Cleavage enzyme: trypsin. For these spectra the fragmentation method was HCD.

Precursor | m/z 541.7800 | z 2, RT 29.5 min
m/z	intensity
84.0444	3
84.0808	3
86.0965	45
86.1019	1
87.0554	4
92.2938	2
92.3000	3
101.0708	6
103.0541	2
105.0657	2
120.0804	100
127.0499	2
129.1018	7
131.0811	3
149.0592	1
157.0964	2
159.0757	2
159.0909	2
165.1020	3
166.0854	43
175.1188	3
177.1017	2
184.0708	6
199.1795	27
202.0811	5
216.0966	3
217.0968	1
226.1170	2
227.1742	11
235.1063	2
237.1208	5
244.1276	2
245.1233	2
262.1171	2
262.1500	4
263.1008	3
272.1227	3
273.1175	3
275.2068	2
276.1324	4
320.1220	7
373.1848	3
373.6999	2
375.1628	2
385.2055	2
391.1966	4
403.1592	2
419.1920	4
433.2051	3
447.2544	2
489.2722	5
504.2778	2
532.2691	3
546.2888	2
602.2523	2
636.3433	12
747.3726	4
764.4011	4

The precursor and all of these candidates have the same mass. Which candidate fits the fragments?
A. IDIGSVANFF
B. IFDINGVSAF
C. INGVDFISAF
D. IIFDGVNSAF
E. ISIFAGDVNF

Option D. The number of matched b and y ions is 1 for A, 3 for B, 2 for C, 5 for D and 1 for E.

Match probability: 98%
Peak assignments: 86.0965 is imm L/I | 87.0554 is imm N | 120.0804 is imm F | 129.1018 is internal GV-CO | 131.0811 is internal SA-CO | 157.0964 is internal GV | 159.0757 is internal SA | 166.0854 is y1 | 184.0708 is internal NS-H2O | 199.1795 is a2 | 202.0811 is internal NS | 227.1742 is b2 | 235.1063 is internal FD-CO | 237.1208 is y2 | 263.1008 is internal FD | 272.1227 is internal DGV | 273.1175 is internal NSA | 320.1220 is internal FDG | 419.1920 is internal FDGV | 433.2051 is internal IFDG | 489.2722 is b4 | 546.2888 is b5